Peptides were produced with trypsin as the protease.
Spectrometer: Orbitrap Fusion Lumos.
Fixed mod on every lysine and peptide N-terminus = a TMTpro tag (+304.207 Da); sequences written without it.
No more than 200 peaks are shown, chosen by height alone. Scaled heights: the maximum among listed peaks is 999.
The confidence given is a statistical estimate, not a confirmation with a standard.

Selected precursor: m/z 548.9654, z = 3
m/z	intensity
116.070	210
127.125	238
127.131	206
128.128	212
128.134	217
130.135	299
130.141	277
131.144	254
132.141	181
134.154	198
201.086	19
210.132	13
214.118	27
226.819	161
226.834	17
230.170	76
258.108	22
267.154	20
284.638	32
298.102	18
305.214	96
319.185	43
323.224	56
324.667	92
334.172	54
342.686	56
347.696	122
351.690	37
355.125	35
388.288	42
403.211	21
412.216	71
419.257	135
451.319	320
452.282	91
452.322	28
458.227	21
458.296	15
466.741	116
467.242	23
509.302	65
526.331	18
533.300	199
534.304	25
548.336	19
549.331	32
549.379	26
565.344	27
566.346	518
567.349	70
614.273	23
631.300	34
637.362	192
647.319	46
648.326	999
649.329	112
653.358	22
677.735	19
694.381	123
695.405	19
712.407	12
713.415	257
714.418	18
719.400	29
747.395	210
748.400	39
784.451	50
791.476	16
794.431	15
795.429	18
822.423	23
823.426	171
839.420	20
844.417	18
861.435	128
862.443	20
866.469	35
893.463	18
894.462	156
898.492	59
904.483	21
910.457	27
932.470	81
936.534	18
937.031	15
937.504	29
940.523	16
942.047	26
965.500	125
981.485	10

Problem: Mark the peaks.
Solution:
ion	m/z
y1 +K	451.319
y2 +D	566.346
y3 +F	713.415
y4 +A	784.451
y5 +N	898.492
b1 +N	419.257
b2 +N	533.300
b3 +D	648.326
b4 +V	747.395
b5 +N	861.435
b6 +A	932.470
y2-H2O	548.336
y3-H2O	695.405
b3-NH3	631.300
b5-NH3	844.417
a4	719.400
a6	904.483
internal VN	214.118
whole tag	305.214
tag reporter	127.125
tag reporter	127.131
tag reporter	128.128
tag reporter	128.134
tag reporter	130.135
tag reporter	130.141
tag reporter	131.144
tag reporter	132.141
tag reporter	134.154
y1 M+1	452.322
b2 M+1	534.304
y2 M+1	567.349
b3 M+1	649.329
y3 M+1	714.418
b4 M+1	748.400
b5 M+1	862.443

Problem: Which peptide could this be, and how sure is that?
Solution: NNDVNAFDK (confidence 99%)

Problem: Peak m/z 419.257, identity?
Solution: m/z 419.257 = b1; the first residue (N), charge 1+.

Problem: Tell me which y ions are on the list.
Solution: y1, y2, y3, y4 and y5.

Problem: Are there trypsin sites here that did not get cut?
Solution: The peptide contains none.

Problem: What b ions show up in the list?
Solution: b1, b2, b3, b4, b5 and b6.